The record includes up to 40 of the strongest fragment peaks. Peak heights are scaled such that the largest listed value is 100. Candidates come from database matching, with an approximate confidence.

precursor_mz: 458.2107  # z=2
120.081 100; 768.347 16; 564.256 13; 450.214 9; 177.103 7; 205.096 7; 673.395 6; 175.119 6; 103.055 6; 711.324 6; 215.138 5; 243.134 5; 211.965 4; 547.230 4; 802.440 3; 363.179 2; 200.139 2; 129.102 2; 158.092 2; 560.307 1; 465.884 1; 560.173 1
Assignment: FGFNSGMR
ID confidence: near certain, 99%
Not ruled out: none
Modifications: none
Matched intensity: 82%
Cleavages seen: 6 of 7
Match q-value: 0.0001
From protein: Uncharacterized protein YdjI (ydjI, O34789)
Position in protein: 81-88
Measured neutral mass: 914.407 Da
Order taken from the database: G6-M7
Peak labels:
120.081	imm(F)
158.092	y_1-NH3
175.119	y_1
177.103	a_2
205.096	b_2
363.179	y_3
450.214	y_4
547.230	y_5-NH3
564.256	y_5
711.324	y_6
768.347	y_7

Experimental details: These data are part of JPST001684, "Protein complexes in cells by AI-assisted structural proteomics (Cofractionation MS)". The analysed material came from Bacillus subtilis subsp. subtilis str. 168. Recorded for this sample: strain: 168. The protease used was trypsin. Acquisition was done on Q Exactive.